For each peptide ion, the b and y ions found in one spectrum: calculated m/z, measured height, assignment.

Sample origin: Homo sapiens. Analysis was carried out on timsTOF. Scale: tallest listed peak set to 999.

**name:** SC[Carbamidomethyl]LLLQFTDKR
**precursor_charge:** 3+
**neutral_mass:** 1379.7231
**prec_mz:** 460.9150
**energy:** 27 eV
     peak_mz        Abund        label
--------------------------------------
      303.21          335           y2
      361.15          463           b3
      397.71          999       y6(2+)
      418.24          568           y3
      454.25          926       y7(2+)
      474.24          477           b4
      510.80          555       y8(2+)
      519.29          770           y4
      567.34          623       y9(2+)
      587.32          307           b5
      647.35          298      y10(2+)
      666.36          280           y5
      715.38          403           b6
      794.42          449           y6
      907.50          467           y7
     1020.58          183           y8

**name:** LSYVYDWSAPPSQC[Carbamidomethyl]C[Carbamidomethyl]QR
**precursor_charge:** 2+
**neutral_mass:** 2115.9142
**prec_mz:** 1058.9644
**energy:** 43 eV
     peak_mz        Abund        label
--------------------------------------
      463.26          999           b4
      623.24          483           y4
      751.30          606           y5
     1014.46          651           b8
     1032.43          539           y8
     1085.49          707           b9
     1103.47          573           y9
     1190.50          370          y10
     1491.61          438          y12

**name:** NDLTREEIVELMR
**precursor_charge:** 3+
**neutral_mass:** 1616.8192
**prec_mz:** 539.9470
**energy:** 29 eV
     peak_mz        Abund        label
--------------------------------------
      210.13          999       y3(2+)
      343.16          726           b3
      419.24          848           y3
      429.70          651       b7(2+)
      444.21          416           b4
      548.29          870           y4
      587.82          651       y9(2+)
      600.30          553      b10(2+)
      638.34          757      y10(2+)
      647.35          469           y5
      694.88          696      y11(2+)
      729.35          401           b6
      752.40          643      y12(2+)
      760.44          711           y6
      858.40          348           b7
      889.48          295           y7
      971.48          651           b8
     1018.52          454           y8

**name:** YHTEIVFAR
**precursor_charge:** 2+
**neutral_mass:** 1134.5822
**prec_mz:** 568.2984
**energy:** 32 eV
     peak_mz        Abund        label
--------------------------------------
      246.16           62           y2
      301.13          137           b2
      393.22           66           y3
      402.18           60           b3
      492.29           45           y4
      531.22           88           b4
      605.38          129           y5
      644.30           59           b5
      734.42          221           y6
      743.37           79           b6
      835.47          999           y7
      890.44           58           b7
      972.53           49           y8

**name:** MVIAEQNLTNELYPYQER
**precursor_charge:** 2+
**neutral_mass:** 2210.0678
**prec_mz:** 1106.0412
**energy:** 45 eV
     peak_mz        Abund        label
--------------------------------------
      432.22          450           y3
      544.28          186           b5
      595.28          197           y4
      672.34          552           b6
      692.34          999           y5
      786.38          197           b7
      855.40          443           y6
      899.47          450           b8
      968.48          426           y7
     1000.51          137           b9
     1097.53          137           y8
     1211.57          151           y9
     1243.60          155          b11
     1312.62          246          y10
     1356.68          123          b12
     1425.70          313          y11
     1519.75          144          b13
     1539.74          127          y12

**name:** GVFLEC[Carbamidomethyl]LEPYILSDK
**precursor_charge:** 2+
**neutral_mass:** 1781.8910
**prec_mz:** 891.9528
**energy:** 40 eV
     peak_mz        Abund        label
--------------------------------------
      304.17          836           b3
      417.25          262           b4
      462.26          581           y4
      546.29          446           b5
      575.34          460           y5
      706.32          269           b6
      738.40          220           y6
      819.41          347           b7
      835.46          581           y7
      948.45          999           b8
      964.50          623           y8
     1077.58          248           y9
     1237.61          361          y10
     1321.65          666          b11
     1366.66          305          y11
     1479.74          369          y12

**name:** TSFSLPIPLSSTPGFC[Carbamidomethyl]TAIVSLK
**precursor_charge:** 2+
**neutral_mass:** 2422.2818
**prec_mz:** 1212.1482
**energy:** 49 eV
     peak_mz        Abund        label
--------------------------------------
      423.19          790           b4
      536.27          751           b5
      633.32          418           b6
      746.41          999           b7
      956.55          480           b9
     1038.57          387           y9
     1192.64          736          y11
     1293.69          953          y12

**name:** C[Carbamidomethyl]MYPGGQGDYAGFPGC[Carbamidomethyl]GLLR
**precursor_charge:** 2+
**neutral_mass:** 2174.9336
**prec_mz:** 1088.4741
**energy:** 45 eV
     peak_mz        Abund        label
--------------------------------------
      288.20          429           y2
      292.08          447           b2
      455.14          680           b3
      609.22          368           b5
      675.36          999           y6
      772.41          496           y7
      794.30          576           b7
      919.48          595           y8
      966.34          233           b9
      976.50          588           y9
     1047.54          282          y10
     1129.41          368          b10
     1200.44          190          b11
     1210.60          454          y11
     1382.65          423          y13
     1404.53          319          b13
     1510.71          208          y14
     1624.75          184          y16

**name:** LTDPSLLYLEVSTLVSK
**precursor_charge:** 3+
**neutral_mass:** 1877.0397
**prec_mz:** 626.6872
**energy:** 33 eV
     peak_mz        Abund        label
--------------------------------------
      514.25          319           b5
      626.36          990      y11(2+)
      627.33          663           b6
      634.38          775           y6
      733.45          319           y7
      740.42          999           b7
      862.49          336           y8
      903.48          250           b8
      975.57          396           y9
     1138.64          698          y10

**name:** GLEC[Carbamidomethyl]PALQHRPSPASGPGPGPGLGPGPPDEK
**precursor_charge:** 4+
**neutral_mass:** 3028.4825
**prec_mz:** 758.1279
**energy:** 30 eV
     peak_mz        Abund        label
--------------------------------------
      370.18          242       y7(2+)
      455.24          197       y9(2+)
      460.19          146           b4
      488.24          128           y4
      532.27          504      y11(2+)
      560.79          146      y12(2+)
      585.29          124           y5
      609.31          252      y13(2+)
      642.31          195           y6
      686.35          217      y15(2+)
      739.36          999           y7
      741.36          177           b7
      758.38          195      y17(2+)
      796.38          246           y8
      829.91          128      b16(2+)
      878.43          164      b17(2+)
      906.94          152      b18(2+)
      909.47          106           y9
      966.49          165          y10
      983.98          307      b20(2+)
     1006.48           95           b9
     1061.02          173      b22(2+)
     1063.54          110          y11
     1117.56          104      b23(2+)
     1120.56          108          y12
     1146.07          112      b24(2+)
     1223.11          219      b26(2+)

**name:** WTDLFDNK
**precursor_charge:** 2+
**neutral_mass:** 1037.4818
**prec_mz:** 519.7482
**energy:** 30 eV
     peak_mz        Abund        label
--------------------------------------
      261.16          298           y2
      288.13          309           b2
      376.18          327           y3
      403.16          136           b3
      523.25          999           y4
      636.34          691           y5
      663.31          213           b5
      751.36          951           y6
      778.34          213           b6
      852.41          536           y7
      892.38          353           b7